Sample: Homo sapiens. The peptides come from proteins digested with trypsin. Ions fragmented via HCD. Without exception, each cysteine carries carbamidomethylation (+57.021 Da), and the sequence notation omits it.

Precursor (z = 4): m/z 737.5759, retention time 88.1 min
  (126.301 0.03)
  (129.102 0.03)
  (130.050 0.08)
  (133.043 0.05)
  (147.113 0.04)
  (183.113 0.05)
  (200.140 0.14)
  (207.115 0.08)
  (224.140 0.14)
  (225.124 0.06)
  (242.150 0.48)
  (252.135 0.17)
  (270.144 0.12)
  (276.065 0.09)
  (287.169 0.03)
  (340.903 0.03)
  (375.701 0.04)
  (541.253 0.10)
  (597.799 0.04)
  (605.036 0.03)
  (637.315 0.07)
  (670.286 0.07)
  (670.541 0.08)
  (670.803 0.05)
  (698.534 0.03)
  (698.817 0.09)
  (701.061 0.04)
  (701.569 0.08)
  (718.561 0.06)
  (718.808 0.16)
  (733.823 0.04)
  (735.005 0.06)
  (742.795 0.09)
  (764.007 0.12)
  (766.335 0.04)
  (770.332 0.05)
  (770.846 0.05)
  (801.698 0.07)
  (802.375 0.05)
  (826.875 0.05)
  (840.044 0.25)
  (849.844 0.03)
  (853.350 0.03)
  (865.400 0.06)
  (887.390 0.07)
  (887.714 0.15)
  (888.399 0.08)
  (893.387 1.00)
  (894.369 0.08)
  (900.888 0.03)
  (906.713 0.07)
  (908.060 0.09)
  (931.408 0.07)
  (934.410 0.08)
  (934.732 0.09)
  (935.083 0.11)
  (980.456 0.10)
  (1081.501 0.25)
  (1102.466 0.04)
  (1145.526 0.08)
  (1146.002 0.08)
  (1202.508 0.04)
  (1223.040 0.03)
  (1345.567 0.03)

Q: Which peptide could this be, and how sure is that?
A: (+42.01)-NICDISCDKFLDDDITDDIMCAKK (prob. 99%)

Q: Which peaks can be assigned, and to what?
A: 129.102 = y1-H2O, 133.043 = immonium C(cam), 147.113 = y1, 200.140 = int(AK), 242.150 = a2, 252.135 = b2-H2O, 270.144 = b2, 276.065 = int(CD), 375.701 = y6²⁺, 541.253 = y9²⁺, 597.799 = y10²⁺, 637.315 = y5, 735.005 = y18³⁺, 764.007 = y19³⁺, 770.332 = y13²⁺, 801.698 = y20³⁺, 826.875 = y14²⁺, 840.044 = y21³⁺, 893.387 = y22³⁺, 934.410 = b23³⁺, 980.456 = y8, 1081.501 = y9, 1145.526 = y19²⁺

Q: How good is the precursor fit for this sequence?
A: Using the theoretical m/z of 737.5762, one obtains an error of -0.4 ppm.

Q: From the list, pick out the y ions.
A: y1, y5, y6, y8, y9, y10, y13, y14, y18, y19, y20, y21 and y22.